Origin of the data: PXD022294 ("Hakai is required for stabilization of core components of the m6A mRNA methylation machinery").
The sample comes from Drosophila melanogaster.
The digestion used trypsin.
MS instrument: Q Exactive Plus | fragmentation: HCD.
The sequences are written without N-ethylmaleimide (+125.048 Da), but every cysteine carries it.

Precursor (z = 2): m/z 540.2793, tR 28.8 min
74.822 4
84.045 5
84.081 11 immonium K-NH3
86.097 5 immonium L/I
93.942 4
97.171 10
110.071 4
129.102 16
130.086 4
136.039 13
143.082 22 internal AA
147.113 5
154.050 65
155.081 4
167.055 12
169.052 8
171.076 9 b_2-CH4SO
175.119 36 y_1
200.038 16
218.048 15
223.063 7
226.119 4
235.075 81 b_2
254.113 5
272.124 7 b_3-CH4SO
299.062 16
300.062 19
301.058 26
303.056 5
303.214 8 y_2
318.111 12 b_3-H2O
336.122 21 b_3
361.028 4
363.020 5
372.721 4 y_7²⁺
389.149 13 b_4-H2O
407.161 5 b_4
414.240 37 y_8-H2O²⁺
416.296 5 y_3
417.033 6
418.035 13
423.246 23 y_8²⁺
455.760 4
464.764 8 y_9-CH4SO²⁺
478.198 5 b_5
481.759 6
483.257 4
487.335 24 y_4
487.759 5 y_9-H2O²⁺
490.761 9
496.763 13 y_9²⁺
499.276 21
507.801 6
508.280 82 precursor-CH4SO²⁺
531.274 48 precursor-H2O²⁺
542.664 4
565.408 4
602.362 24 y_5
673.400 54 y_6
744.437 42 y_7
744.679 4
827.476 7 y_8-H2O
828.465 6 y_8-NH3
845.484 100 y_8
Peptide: SM(ox)TAADAIKR
Est. probability: 99%
Molecular formula: C43H78N14O16S
Mass error: -0.0 ppm
Explained intensity: 67%
Cleavages seen: 9 of 9
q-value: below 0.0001
Protein: E1 ubiquitin-activating enzyme (Uba1, Q8T0L3)
Taxon: Drosophila melanogaster
Order not fixed by the main ion series: none